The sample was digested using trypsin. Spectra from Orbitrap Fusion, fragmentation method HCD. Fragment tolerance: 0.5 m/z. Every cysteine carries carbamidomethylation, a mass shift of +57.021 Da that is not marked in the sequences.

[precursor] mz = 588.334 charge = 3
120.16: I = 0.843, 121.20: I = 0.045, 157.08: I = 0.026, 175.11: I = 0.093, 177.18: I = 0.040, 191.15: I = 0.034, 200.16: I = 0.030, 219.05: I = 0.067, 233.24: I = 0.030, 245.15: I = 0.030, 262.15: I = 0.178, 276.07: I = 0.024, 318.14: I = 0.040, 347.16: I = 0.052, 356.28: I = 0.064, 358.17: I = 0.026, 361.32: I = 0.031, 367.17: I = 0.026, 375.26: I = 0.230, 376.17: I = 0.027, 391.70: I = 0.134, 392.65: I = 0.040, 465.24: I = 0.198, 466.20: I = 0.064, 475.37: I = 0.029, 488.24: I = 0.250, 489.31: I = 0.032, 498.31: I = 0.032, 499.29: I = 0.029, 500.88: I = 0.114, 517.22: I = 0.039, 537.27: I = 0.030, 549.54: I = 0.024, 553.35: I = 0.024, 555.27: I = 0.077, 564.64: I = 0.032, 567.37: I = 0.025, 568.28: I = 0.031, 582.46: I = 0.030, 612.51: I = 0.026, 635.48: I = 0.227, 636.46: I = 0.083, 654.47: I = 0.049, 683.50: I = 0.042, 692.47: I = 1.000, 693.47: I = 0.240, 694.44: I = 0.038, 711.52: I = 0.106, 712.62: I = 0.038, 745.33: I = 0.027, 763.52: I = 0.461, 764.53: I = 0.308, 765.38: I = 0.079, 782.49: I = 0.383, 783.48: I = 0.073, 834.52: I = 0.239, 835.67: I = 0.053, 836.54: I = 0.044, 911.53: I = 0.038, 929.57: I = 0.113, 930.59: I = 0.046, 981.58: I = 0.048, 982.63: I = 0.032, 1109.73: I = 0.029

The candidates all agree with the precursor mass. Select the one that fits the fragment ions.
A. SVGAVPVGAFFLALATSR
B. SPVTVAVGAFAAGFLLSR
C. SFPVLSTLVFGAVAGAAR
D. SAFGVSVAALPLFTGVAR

It is B, SPVTVAVGAFAAGFLLSR. Matched ions (b and y): 2 for A, 18 for B, 2 for C and 3 for D.

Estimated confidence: 0.99
Fragment matches: Imm-F = 120.16; y1+ = 175.11; y2+ = 262.15; y3+ = 375.26; y3+ isotope = 376.17; b9++ = 391.70; b10++ = 465.24; y4+ = 488.24; y4+ isotope = 489.31; b11++ = 500.88; y5+ = 635.48; b7+ = 654.47; a8+ = 683.50; y6+ = 692.47; b8+ = 711.52; b8+ isotope = 712.62; y7+ = 763.52; b9+ = 782.49; b9+ isotope = 783.48; y8+ = 834.52; y8+ isotope = 835.67; b10-H2O+ = 911.53; b10+ = 929.57; b10+ isotope = 930.59; y9+ = 981.58; y11+ = 1109.73